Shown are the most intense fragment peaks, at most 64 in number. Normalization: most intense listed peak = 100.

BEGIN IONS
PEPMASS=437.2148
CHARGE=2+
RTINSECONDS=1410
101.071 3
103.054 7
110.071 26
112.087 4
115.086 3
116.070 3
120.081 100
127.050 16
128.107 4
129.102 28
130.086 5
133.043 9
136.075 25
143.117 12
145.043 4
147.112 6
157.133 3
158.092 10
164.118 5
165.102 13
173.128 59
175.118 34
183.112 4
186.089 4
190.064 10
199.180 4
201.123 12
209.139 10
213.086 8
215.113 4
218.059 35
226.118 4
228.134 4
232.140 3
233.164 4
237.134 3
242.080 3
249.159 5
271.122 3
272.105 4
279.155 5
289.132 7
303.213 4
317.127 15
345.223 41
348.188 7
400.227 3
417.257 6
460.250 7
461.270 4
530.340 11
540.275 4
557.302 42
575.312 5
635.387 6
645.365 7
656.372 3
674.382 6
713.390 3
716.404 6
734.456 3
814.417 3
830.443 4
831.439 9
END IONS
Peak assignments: 175.118 y1 +R, 232.140 y2 +G, 345.223 y3 +L, 460.250 y4 +D, 557.302 y5 +P, 279.155 y5^2, 656.372 y6 +V, 713.390 y7 +G, 218.059 b2 +C[+57.0215]G, 317.127 b3 +V, 158.092 y1-17, 215.113 y2-17, 540.275 y5-17, 133.043 a1, 190.064 a2, 289.132 a3, 112.087 immonium R-17
Rank 1: C[+57.0215]GVPDLGR - 0.99
Mods: carbamidomethylation on C1
Chemical formula: C35H60N12O12S
Precursor mass error: -2.7 ppm
Matched intensity: 33%
Bond coverage: 7 of 7
From protein: Matrix metalloproteinase-9 (MMP9, P14780)
Position in protein: 99-106
Organism: Homo sapiens
Order not shown by the fragments: none
Likely interfering peptide: FQSLNADINKR, charge 3, m/z 435.90; its peaks: 303.213 y2, 417.257 y3, 530.340 y4, 645.365 y5, 716.404 y6, 830.443 y7

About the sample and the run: Species listed for the study: Mycobacterium tuberculosis and Homo sapiens. Proteins digested by filter-aided sample preparation (FASP) with trypsin; shotgun LC-MS/MS on an Ultimate 3000 nano-LC coupled to a Q Exactive mass spectrometer, data-dependent acquisition. Sample conditions: extract: FASP tryptic digest. Proteins were cut into peptides with trypsin. MS/MS on Q Exactive, fragmentation by HCD.